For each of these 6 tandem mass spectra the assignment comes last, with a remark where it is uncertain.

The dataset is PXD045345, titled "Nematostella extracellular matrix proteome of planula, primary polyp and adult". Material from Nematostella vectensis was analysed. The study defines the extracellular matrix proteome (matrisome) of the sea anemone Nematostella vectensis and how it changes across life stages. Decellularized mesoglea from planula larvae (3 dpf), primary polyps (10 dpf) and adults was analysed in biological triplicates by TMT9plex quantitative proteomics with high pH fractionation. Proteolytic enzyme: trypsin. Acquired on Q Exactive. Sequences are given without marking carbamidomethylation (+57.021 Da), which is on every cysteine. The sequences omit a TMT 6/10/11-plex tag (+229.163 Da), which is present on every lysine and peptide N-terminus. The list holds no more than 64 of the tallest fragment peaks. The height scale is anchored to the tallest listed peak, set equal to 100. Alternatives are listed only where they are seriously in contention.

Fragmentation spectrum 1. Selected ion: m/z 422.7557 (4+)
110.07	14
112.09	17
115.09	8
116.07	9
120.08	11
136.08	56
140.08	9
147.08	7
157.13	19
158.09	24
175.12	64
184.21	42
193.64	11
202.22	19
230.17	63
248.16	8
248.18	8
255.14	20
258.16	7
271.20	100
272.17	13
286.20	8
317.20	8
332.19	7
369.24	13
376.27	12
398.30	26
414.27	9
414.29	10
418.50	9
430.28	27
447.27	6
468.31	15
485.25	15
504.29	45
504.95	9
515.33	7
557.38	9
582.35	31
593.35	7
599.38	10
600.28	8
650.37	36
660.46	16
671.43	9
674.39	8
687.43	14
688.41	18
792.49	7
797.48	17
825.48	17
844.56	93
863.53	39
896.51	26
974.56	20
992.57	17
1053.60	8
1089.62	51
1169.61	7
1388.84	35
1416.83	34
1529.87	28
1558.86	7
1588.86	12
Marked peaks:
m/z 112.09: immonium R-17
m/z 136.08: immonium Y
m/z 158.09: y1-17
m/z 175.12: y1
m/z 193.64: b1(2+)
m/z 230.17: whole tag
m/z 255.14: y2-17
m/z 272.17: y2
m/z 418.50: precursor-17(4+)
m/z 468.31: b2-17
m/z 582.35: b3-17
m/z 599.38: b3
m/z 792.49: y4
m/z 797.48: a5
m/z 825.48: b5
m/z 863.53: y5
m/z 896.51: b6
m/z 974.56: y6-18
m/z 992.57: y6
m/z 1089.62: y7
m/z 1388.84: a8
m/z 1416.83: b8
Proposed peptides:
1. RVNPEAYKPR - secure
Monoisotopic mass: 1686.9935 Da
Error: +0.1 ppm
From protein: Gelsolin-like domain-containing protein (NEMVEDRAFT_v1g98719, A7RZ87)
Residues: 162-171
Taxon: Nematostella vectensis
Precursor neutral mass: 1686.994 Da
Residues whose order the peaks leave open: V2-N3, Y7-K8

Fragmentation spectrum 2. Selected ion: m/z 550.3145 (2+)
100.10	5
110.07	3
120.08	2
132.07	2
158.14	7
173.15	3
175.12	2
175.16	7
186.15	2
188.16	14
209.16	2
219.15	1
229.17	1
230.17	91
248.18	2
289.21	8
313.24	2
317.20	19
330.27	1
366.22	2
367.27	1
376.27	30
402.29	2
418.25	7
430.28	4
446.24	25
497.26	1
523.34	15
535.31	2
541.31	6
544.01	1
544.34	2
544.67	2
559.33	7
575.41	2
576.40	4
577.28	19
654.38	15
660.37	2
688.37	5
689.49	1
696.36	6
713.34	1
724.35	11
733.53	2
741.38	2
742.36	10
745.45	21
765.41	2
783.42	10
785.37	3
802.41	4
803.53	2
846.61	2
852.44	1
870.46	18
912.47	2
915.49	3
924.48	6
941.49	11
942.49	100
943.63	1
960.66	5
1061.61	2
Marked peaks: none made
Proposed peptides: no reliable match
Precursor neutral mass: 1098.614 Da

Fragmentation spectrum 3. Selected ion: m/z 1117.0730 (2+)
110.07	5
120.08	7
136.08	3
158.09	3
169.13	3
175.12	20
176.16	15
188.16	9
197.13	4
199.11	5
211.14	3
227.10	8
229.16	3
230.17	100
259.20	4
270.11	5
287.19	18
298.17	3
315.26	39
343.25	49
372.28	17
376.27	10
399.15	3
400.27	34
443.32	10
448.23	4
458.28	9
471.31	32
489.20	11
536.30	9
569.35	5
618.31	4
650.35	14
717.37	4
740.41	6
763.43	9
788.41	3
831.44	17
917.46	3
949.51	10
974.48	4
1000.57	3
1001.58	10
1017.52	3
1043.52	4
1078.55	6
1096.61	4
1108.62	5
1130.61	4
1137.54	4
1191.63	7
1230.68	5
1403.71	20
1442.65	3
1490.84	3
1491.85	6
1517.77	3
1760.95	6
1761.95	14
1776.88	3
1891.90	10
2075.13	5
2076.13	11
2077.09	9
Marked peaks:
m/z 136.08: immonium Y
m/z 158.09: y1-17
m/z 175.12: y1
m/z 230.17: whole tag
m/z 315.26: a1
m/z 343.25: b1
m/z 448.23: y3
m/z 458.28: b2
m/z 618.31: b3
m/z 717.37: b4
m/z 788.41: b5
m/z 917.46: b6
m/z 974.48: b7
m/z 1096.61: y9
m/z 1137.54: b8
Proposed peptides:
1. LDCVAEGYPLPIVEWSR - favoured
Precursor neutral mass: 2232.131 Da

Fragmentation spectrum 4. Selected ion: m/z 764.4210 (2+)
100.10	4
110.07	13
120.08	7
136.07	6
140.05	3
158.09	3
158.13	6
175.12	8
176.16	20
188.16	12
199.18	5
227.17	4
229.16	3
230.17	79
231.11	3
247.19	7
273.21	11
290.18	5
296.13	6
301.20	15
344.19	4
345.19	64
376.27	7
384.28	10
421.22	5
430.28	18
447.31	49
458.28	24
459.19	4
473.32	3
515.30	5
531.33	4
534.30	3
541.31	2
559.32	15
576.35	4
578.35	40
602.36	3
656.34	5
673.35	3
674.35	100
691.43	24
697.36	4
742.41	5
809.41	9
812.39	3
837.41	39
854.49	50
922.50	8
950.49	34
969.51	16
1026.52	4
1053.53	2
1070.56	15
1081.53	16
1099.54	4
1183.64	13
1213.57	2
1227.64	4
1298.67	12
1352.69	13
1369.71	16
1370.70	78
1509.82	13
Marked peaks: none made
Proposed peptides: unknown
Precursor neutral mass: 1526.827 Da

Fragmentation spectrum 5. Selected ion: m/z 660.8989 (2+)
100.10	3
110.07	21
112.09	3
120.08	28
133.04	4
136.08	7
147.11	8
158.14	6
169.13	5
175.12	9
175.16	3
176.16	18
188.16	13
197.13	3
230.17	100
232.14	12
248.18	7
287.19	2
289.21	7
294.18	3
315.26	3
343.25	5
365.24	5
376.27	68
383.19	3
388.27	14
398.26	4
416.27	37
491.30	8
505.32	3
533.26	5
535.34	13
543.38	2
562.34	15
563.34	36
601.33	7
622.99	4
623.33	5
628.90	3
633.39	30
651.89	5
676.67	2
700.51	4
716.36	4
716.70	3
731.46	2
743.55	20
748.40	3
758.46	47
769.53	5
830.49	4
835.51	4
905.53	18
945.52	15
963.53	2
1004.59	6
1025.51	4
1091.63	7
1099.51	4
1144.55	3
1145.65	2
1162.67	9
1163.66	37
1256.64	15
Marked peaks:
m/z 120.08: immonium F
m/z 169.13: internal PV-28
m/z 197.13: internal PV
m/z 230.17: whole tag
m/z 289.21: a1
m/z 376.27: y1
m/z 383.19: internal PVAD
m/z 388.27: a2
m/z 398.26: b2-18
m/z 416.27: b2
m/z 491.30: y2
m/z 535.34: a3
m/z 562.34: y3
m/z 563.34: b3
m/z 651.89: precursor-18(2+)
m/z 758.46: y5
m/z 830.49: b6
m/z 905.53: y6
m/z 945.52: b7
m/z 1004.59: y7
Proposed peptides:
1. SVFPVADK - favoured
Precursor neutral mass: 1319.783 Da

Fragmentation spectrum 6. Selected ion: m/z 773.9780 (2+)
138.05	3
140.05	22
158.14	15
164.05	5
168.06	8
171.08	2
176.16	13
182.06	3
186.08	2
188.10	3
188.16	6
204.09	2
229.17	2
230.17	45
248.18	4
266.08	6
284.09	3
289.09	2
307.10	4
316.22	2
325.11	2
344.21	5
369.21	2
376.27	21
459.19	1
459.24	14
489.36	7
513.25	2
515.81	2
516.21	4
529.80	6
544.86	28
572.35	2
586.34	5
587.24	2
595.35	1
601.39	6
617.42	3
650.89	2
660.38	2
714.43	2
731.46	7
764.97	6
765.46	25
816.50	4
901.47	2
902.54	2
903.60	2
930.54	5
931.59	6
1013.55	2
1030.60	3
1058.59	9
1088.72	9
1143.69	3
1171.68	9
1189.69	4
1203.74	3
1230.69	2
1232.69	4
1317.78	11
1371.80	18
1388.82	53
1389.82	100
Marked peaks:
m/z 230.17: whole tag
m/z 316.22: a1
m/z 344.21: b1
m/z 376.27: y1
m/z 459.24: b2
m/z 544.86: y5(2+)
m/z 586.34: b6(2+)
m/z 617.42: y3
m/z 714.43: y4-17
m/z 731.46: y4
m/z 764.97: precursor-18(2+)
m/z 765.46: precursor-17(2+)
m/z 816.50: b3
m/z 930.54: b4
m/z 1088.72: y5
m/z 1143.69: a6
m/z 1171.68: b6
m/z 1203.74: y6
Proposed peptides:
1. NDKNIQK - outside chance
2. NKDNQIK - outside chance
Precursor neutral mass: 1545.941 Da